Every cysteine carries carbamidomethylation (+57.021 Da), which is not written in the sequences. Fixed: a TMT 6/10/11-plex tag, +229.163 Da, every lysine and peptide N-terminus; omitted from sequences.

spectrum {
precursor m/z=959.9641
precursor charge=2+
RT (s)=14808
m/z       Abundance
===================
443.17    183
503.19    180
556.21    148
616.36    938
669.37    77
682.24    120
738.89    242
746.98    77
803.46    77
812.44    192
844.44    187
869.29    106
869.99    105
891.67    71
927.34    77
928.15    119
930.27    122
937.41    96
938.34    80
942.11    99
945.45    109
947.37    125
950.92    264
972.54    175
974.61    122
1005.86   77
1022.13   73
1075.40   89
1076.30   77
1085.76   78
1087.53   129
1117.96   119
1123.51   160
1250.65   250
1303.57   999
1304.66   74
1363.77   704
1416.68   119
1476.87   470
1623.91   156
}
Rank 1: SWLPMGADYIIM[Oxidation]NY, 0.99
Formula: C86[13C]4H132N17[15N]O24S2 | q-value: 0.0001 | Residues the ladder does not order: S1-W2, P4-M5, G6-A7, N13-Y14
Marked peaks: 1303.57 -> y11+; 616.36 -> b3+; 1363.77 -> b10+; 1476.87 -> b11+; 950.92 -> parent-H2O++; 1250.65 -> b9+; 844.44 -> b5+; 443.17 -> y3+; 503.19 -> b2+; 972.54 -> b7+; 1623.91 -> b12+; 556.21 -> y4+; 1087.53 -> b8+; 947.37 -> y7+; 1416.68 -> y12+; 1075.40 -> y9+; 669.37 -> y5+; 1304.66 -> y11+ iso1

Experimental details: The biological material was derived from Rattus norvegicus. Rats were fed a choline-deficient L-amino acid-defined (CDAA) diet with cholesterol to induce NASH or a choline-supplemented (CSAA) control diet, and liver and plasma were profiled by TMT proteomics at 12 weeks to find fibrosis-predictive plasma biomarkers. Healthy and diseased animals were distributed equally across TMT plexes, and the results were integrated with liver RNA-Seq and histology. The sample: strain: Han Wistar (RjHan:WI); time: 12 weeks on diet; diet: CDAA and CSAA animals mixed in one TMT plex. The protein sample was treated with trypsin for digestion. MS instrument: Orbitrap Fusion Lumos | fragmentation: CID. MS2 resolution: low (0.5 m/z tolerance).